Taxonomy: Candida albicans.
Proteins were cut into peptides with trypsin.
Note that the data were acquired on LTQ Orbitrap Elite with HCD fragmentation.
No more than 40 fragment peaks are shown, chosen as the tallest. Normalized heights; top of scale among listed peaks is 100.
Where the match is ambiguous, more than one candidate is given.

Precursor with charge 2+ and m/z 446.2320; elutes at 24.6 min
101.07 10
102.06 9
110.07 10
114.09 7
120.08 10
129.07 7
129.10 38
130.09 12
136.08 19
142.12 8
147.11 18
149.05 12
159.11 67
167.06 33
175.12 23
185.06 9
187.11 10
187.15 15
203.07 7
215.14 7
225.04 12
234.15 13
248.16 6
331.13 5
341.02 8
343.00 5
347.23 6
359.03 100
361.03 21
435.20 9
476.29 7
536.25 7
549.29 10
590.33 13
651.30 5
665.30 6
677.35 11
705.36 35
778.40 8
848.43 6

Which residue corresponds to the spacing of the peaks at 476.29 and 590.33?
Here the gap is 114.04, a match for asparagine (N) with its residue mass of 114.04.

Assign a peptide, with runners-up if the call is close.
SVDNSLTR
Confidence: high
Next best: none

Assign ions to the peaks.
159.11 = a2, 175.12 = y1, 187.11 = b2, 476.29 = y4, 590.33 = y5, 705.36 = y6

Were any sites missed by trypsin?
No site was missed.